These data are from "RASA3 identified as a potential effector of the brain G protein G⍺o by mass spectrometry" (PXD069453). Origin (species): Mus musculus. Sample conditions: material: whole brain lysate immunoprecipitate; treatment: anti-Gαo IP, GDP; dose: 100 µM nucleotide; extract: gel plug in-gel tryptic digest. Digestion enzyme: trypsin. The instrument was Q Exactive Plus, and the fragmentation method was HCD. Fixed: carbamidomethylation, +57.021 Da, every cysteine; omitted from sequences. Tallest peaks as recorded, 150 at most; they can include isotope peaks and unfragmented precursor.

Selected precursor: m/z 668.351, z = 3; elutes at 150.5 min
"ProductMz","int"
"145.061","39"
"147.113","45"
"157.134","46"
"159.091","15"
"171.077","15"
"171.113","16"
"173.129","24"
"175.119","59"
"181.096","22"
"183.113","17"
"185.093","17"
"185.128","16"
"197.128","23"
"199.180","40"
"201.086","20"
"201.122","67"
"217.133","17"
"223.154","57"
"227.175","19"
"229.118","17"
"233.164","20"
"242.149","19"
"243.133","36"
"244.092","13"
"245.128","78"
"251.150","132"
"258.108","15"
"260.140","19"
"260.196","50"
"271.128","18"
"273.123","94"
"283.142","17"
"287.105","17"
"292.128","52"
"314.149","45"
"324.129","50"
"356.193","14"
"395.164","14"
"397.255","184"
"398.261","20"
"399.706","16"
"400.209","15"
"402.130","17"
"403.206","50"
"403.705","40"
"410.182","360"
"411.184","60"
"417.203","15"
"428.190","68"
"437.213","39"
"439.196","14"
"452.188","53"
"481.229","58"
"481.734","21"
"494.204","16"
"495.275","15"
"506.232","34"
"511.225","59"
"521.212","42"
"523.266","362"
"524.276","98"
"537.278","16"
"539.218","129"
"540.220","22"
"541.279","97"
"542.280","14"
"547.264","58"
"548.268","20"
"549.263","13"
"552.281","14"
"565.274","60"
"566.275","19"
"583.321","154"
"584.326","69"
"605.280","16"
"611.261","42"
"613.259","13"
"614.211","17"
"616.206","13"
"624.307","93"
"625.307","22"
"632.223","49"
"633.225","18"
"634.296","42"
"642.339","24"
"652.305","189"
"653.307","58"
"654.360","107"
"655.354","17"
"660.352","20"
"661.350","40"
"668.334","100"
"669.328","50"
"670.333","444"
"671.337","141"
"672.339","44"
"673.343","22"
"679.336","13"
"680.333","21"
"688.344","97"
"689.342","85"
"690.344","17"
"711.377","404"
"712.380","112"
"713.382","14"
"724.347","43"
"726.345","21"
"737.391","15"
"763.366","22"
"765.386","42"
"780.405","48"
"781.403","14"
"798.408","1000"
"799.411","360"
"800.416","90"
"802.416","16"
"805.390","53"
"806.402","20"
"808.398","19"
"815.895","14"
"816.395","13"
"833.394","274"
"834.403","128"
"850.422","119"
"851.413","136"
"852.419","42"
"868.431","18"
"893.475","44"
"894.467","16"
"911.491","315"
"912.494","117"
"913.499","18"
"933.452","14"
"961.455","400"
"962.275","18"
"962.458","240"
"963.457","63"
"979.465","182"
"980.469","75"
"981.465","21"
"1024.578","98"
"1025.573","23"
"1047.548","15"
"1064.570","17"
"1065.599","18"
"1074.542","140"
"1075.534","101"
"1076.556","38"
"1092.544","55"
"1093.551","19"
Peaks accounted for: 147.11 y1 +K, 260.20 y2 +L, 397.26 y3 +H, 583.32 y5 +GE, 654.36 y6 +A, 711.38 y7 +G, 356.19 y7 2+, 798.41 y8 +S, 399.71 y8 2+, 911.49 y9 +L, 1024.58 y10 +L, 428.19 b3 +[Acetyl]-TFH, 541.28 b4 +I, 688.34 b5 +F, 851.41 b6 +Y, 979.47 b7 +Q, 1092.54 b8 +L, 780.41 y8-H2O, 893.48 y9-H2O, 273.12 b2-H2O, 410.18 b3-H2O, 523.27 b4-H2O, 670.33 b5-H2O, 833.39 b6-H2O, 417.20 b6-H2O 2+, 961.46 b7-H2O, 481.23 b7-H2O 2+, 1074.54 b8-H2O, 660.35 a5, 145.06 SG internal, 173.13 LS-CO internal, 183.11 LS-H2O internal, 199.18 LL-CO internal, 201.12 LS internal, 223.15 HI-CO internal, 227.18 LL internal, 242.15 QL internal, 251.15 HI internal, 258.11 AGE internal, 292.13 YQ internal, 324.13 GEH internal, 395.16 AGEH internal, 437.21 GEHL internal, 439.20 FYQ internal, 552.28 IFYQ internal, 398.26 y3 isotope, 400.21 y8 2+ isotope, 411.18 b3-H2O isotope, 481.73 b7-H2O 2+ isotope, 542.28 b4 isotope, 584.33 y5 isotope, 671.34 b5-H2O isotope, 672.34 b5-H2O 2nd isotope, 673.34 b5-H2O 3rd isotope, 689.34 b5 isotope, 690.34 b5 2nd isotope, 712.38 y7 isotope, 713.38 y7 2nd isotope, 781.40 y8-H2O isotope, 799.41 y8 isotope, 800.42 y8 2nd isotope, 834.40 b6-H2O isotope, 852.42 b6 isotope, 912.49 y9 isotope, 913.50 y9 2nd isotope, 962.46 b7-H2O isotope, 963.46 b7-H2O 2nd isotope, 980.47 b7 isotope, 981.47 b7 2nd isotope, 1025.57 y10 isotope, 1093.55 b8 isotope
ID: [Acetyl]-TFHIFYQLLSGAGEHLK (confidence 0.85) or none of these (confidence 0.15)
PTMs: acetylation on the N-terminus
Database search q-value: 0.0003
Protein: Myosin-10 (Myh10, Q61879)
Species: Mus musculus
Observed mass: 2002.031 Da
Order taken from the database: T1-H3, G13-E14